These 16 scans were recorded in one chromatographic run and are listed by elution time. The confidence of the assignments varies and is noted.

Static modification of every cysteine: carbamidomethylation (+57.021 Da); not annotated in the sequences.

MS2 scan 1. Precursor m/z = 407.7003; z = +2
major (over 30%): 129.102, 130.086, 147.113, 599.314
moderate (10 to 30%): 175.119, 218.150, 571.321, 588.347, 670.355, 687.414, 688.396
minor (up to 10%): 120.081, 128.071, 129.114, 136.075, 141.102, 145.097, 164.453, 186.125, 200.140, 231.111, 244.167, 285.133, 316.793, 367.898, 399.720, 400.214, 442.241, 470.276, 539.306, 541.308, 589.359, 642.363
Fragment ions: no assignments
Likeliest peptide: not identified

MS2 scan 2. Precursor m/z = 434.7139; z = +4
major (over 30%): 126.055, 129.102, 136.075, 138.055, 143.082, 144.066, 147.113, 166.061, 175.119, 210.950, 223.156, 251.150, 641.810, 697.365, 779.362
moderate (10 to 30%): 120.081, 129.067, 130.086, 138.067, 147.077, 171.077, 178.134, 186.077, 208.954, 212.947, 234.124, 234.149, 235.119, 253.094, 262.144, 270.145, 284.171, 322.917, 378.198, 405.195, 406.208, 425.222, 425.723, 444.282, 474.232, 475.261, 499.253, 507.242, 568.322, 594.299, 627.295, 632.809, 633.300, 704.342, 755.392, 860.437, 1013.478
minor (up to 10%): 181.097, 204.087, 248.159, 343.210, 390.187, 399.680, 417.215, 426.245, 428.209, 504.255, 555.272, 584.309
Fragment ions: no assignments
Likeliest peptide: no peptide assigned

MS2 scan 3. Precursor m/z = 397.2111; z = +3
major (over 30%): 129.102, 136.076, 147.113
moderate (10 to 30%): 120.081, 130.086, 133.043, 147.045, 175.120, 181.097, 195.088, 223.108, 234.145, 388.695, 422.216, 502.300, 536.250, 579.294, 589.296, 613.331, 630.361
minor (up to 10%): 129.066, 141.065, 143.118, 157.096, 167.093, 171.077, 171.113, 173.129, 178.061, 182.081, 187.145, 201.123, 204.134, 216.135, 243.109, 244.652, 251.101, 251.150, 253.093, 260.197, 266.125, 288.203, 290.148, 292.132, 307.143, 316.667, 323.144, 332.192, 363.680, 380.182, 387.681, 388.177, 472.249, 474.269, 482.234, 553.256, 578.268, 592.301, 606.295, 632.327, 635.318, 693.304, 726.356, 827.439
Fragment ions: no assignments
Likeliest peptide: no confident match

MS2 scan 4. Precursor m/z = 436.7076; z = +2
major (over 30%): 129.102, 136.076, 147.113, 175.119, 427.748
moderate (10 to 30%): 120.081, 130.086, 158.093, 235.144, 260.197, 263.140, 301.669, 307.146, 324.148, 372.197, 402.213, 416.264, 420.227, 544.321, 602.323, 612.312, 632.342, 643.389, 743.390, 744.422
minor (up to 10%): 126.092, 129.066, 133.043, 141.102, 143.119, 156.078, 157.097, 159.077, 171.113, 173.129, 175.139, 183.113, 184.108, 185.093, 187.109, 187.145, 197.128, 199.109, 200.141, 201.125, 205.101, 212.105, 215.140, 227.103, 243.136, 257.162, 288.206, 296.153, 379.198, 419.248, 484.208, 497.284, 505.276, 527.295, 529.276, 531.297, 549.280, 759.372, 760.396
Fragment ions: no assignments
Likeliest peptide: none found

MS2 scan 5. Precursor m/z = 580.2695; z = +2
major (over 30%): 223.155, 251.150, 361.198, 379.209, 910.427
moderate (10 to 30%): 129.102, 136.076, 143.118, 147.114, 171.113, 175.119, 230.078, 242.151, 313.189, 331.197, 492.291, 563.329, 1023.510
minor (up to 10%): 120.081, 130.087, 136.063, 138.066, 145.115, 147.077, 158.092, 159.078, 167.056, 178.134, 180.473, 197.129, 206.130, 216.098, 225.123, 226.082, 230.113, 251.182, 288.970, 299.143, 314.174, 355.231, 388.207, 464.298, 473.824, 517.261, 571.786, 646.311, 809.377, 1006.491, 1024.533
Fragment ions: no assignments
Likeliest peptide: unidentified

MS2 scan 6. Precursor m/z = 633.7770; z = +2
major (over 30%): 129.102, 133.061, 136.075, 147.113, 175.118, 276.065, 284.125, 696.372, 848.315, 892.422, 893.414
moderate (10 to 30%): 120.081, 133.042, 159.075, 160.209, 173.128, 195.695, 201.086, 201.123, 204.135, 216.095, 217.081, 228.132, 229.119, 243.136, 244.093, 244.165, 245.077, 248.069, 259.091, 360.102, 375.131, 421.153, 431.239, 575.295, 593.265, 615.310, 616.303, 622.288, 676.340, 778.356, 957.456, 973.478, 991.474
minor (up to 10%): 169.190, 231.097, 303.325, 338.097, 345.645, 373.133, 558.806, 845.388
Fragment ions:
y1 +K: 147.113
y3 +HF: 431.239
y5 +SG: 575.295
y6 +T: 676.340
y8 +SE: 892.422
y9 +V: 991.474
b2 +DC: 276.065
b3 +V: 375.131
y1-H2O: 129.102
y9-H2O: 973.478
a2: 248.069
immonium F: 120.081
immonium C(cam): 133.042
Likeliest peptide: DCVSETSGHFK (confident)

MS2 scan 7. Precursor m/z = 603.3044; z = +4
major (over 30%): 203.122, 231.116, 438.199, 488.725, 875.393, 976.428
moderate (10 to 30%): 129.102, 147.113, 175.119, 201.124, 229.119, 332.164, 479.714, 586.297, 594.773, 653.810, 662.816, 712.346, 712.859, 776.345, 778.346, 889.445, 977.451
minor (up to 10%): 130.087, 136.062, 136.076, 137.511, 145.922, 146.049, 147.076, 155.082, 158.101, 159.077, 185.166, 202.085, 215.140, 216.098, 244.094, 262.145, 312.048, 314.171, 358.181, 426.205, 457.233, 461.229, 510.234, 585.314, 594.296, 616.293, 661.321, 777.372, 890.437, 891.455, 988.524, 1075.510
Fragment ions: no assignments
Likeliest peptide: not identified

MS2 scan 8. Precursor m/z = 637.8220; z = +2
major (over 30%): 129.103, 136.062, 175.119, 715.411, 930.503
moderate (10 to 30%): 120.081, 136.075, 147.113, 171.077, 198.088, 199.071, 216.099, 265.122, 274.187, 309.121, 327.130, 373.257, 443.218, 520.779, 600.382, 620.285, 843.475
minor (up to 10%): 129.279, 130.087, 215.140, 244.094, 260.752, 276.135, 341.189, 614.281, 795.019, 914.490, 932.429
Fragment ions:
y1 +R: 175.119
y2 +V: 274.187
y3 +V: 373.257
y5 +NI: 600.382
y6 +D: 715.411
y7 +Q: 843.475
y8 +S: 930.503
y9-H2O^2+: 520.779
b2-H2O: 199.071
b3-H2O: 327.130
int SQ-H2O: 198.088
int SQ: 216.099
int QD: 244.094
Likeliest peptide: ESQSQDNIVVR (confident)

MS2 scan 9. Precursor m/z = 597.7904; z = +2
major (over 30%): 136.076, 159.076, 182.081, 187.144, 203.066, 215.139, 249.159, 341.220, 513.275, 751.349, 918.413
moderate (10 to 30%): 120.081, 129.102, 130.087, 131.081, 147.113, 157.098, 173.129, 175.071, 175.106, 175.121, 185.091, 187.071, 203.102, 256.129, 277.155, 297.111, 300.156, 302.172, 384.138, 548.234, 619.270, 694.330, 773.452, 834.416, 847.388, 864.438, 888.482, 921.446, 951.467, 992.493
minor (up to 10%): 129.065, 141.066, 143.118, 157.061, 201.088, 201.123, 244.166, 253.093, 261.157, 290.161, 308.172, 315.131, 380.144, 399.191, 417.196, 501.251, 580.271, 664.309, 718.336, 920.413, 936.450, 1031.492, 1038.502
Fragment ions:
y1 +K: 147.113
y2 +P: 244.166
y3 +P: 341.220
y4 +C: 501.251
y5 +Y: 664.309
y7 +GI: 834.416
y8 +S: 921.446
y9 +A: 992.493
b2 +TT: 203.102
b7: 694.330
y1-H2O: 129.102
y1-NH3: 130.087
b2-H2O: 185.091
b3-H2O: 256.129
b6-H2O: 513.275
a2: 175.106
immonium Y: 136.076
Likeliest peptide: TTASGIYCPPK (probable)

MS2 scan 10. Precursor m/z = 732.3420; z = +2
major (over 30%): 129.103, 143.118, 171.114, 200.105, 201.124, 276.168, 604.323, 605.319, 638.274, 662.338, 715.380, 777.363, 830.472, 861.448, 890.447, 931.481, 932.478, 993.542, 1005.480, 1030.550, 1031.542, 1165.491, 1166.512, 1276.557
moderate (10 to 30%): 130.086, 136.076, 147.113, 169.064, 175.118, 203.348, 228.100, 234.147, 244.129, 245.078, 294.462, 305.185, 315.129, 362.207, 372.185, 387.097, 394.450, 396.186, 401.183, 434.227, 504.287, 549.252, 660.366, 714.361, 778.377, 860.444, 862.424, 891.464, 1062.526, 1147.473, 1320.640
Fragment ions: no assignments
Likeliest peptide: unidentified

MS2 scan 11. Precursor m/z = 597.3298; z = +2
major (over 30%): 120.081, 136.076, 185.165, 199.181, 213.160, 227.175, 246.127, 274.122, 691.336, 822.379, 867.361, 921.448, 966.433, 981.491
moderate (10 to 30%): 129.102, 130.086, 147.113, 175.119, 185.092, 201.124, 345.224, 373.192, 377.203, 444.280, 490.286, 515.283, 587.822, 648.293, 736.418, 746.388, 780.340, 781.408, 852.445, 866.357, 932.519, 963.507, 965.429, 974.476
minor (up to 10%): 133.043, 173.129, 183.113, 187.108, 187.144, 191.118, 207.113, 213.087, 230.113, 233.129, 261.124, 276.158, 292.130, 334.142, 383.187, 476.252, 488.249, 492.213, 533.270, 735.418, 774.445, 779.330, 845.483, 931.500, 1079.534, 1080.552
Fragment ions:
y1 +K: 147.113
y2 +E: 276.158
y3 +T: 377.203
y4 +I: 490.286
y6 +YQ: 781.408
y7 +A: 852.445
y8 +E: 981.491
y9 +V: 1080.552
b2 +LV: 213.160
y1-H2O: 129.102
y1-NH3: 130.086
a2: 185.165
int AYQI: 476.252
immonium Y: 136.076
Likeliest peptide: LVEAYQITEK (confident)

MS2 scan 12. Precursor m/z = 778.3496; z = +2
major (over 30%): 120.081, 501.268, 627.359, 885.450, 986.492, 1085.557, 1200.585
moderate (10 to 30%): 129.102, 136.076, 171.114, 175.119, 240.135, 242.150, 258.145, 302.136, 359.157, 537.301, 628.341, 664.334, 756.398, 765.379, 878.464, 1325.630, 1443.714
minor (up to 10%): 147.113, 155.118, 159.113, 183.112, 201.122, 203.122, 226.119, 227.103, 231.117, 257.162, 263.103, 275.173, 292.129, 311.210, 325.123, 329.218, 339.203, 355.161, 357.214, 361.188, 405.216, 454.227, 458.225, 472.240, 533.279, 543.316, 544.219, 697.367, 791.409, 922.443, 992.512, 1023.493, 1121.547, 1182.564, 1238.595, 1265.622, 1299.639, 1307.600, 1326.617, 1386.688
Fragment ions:
y1 +K: 147.113
y2 +Q: 275.173
y4 +PE: 501.268
y5 +Y: 664.334
y6 +T: 765.379
y7 +I: 878.464
y8 +N: 992.512
y9 +E: 1121.547
y1-H2O: 129.102
y2-H2O: 257.162
y2-NH3: 258.145
a3: 292.129
immonium F: 120.081
immonium Y: 136.076
Likeliest peptide: GDFDENITYPEQK (confident)

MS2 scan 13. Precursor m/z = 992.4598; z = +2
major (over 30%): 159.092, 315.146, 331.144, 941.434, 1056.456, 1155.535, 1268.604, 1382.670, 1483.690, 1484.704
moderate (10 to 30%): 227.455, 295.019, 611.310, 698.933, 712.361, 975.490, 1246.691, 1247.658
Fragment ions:
y5: 611.310
y6 +T: 712.361
y9 +GGD: 941.434
y10 +D: 1056.456
y11 +V: 1155.535
y12 +L: 1268.604
y13 +N: 1382.670
y14 +T: 1483.690
int WQ: 315.146
immonium W: 159.092
y14 iso1: 1484.704
Likeliest peptide: GEWQTNLVDGGDTTFSTR (probable)

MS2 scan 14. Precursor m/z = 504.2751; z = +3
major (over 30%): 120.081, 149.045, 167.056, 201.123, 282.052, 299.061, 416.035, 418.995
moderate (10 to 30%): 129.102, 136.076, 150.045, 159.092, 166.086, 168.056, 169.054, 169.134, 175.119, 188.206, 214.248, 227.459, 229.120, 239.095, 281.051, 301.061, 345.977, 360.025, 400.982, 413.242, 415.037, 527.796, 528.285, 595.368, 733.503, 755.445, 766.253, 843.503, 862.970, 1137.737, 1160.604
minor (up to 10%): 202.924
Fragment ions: no assignments
Likeliest peptide: no confident match

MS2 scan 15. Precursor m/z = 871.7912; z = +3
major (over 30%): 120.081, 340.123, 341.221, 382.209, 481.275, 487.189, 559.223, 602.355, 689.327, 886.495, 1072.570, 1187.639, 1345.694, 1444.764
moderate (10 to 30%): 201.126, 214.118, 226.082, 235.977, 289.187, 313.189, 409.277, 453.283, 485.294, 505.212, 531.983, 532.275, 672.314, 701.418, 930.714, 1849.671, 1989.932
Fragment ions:
y3 +AAK: 289.187
y6 +LEA: 602.355
y7 +V: 701.418
y9 +NA: 886.495
y12 +DSV: 1187.639
y14 +GT: 1345.694
y15 +V: 1444.764
b4: 505.212
b6 +AL: 689.327
y2-NH3: 201.126
b2-H2O: 226.082
b3-H2O: 340.123
b4-H2O: 487.189
b5-NH3: 559.223
int VN: 214.118
int VNV: 313.189
int PAVN: 382.209
int PAVNV: 481.275
immonium F: 120.081
Likeliest peptide: ENNFALPAVNVVGTDSVNAVLEAAAK (probable)

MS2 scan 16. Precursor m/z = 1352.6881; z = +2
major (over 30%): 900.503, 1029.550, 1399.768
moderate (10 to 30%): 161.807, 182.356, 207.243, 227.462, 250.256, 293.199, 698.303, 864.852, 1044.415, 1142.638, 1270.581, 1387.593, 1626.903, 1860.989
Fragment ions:
y8: 900.503
y9 +E: 1029.550
y10 +I: 1142.638
y13 +GTV: 1399.768
y15 +NI: 1626.903
y17 +SF: 1860.989
b7-H2O: 698.303
Likeliest peptide: DLDAETAQSFNIGTVIEPLEDLSVK (probable)

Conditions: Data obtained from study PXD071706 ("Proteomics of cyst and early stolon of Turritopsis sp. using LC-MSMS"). Experimental condition: organism: Turritopsis sp; material: early stolon; treatment: mechanical injury. The proteins underwent trypsin digestion. Fragmentation was carried out by HCD, with LTQ Orbitrap as the instrument.